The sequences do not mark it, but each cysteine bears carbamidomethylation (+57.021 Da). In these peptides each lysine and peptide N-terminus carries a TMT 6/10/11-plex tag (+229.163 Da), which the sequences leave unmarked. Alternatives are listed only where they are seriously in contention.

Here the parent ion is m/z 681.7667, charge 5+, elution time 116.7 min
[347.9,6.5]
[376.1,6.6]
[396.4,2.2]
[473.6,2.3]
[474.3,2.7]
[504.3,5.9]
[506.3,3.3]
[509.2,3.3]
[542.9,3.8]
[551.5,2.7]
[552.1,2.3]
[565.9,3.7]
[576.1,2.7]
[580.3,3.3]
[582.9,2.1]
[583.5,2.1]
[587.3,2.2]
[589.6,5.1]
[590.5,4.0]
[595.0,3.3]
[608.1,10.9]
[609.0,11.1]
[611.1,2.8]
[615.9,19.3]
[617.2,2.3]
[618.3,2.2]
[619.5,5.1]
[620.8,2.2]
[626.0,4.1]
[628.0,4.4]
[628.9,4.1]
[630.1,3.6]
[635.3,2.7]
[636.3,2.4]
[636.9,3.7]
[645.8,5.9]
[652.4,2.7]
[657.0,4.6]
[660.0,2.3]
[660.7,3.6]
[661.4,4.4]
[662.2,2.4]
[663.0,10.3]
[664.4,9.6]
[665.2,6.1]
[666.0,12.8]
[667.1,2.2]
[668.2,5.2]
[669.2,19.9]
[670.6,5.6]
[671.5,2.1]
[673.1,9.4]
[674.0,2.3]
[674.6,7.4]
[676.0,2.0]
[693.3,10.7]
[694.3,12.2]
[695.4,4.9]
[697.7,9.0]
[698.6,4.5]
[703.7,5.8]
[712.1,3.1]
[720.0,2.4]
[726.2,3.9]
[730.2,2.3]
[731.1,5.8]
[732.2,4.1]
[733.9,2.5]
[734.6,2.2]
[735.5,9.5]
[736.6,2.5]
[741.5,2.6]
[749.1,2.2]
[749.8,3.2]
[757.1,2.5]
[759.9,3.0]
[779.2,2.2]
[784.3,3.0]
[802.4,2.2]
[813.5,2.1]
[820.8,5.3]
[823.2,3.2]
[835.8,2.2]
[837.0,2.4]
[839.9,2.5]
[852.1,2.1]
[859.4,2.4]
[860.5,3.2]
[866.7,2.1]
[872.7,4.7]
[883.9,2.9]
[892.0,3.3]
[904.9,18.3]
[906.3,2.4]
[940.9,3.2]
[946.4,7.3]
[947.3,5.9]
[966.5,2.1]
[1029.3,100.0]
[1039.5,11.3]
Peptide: AAHANPPTLLLPVVHM(+15.99)LEGHDPDDLAFLR
Estimated probability: 99%
Formula: C151[13C]4H243N40[15N]O43S
Monoisotopic mass: 3403.7914 Da
Precursor mass error: +1.7 ppm
Bond coverage: 5 of 28
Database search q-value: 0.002
Stretches of unproven order: A1-A4, P6-L11, P12-D24, A26-R29
Explained peaks:
| m/z | ion |
|---|---|
| 506.3 | y(4) |
| 580.3 | b(4) |
| 619.5 | y(5) |
| 693.3 | y(18)+++ or y(12)++ |
| 694.3 | b(5) |
| 695.4 | b(5) isotope |
| 904.9 | y(24)+++ |
| 1039.5 | y(18)++ |

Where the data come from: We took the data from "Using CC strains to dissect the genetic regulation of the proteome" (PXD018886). Sample origin: Mus musculus. Enzyme used for proteolysis: trypsin. Setup: Orbitrap Fusion Lumos, CID. Fragment tolerance: 0.5 m/z.